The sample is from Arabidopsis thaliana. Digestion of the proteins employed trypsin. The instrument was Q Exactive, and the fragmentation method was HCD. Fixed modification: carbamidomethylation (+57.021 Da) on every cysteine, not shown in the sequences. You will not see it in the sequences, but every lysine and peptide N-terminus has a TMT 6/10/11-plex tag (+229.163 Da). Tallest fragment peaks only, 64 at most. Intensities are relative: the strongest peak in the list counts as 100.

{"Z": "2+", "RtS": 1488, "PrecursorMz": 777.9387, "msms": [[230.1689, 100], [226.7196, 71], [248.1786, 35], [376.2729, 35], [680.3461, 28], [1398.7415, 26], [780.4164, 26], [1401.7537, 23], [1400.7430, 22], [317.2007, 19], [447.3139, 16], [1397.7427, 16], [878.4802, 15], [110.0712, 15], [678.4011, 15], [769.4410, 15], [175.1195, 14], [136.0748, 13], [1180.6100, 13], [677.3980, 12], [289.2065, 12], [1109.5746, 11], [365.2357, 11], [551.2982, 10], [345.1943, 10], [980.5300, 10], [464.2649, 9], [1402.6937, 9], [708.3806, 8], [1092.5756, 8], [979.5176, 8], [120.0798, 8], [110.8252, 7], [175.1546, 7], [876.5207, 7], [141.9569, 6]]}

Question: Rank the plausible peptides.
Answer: SFSEVVTEAK
Estimated probability: 99%

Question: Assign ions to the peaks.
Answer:
120.0798: imm F
230.1689: cleaved tag
289.2065: a1
317.2007: b1
376.2729: y1
447.3139: y2
464.2649: b2
551.2982: b3
677.3980: y4
680.3461: b4
769.4410: precursor-17^2
878.4802: b6
979.5176: b7

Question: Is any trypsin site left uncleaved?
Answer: No missed sites.

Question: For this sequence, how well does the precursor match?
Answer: The theoretical m/z is 777.9426, which gives an error of -5.0 ppm.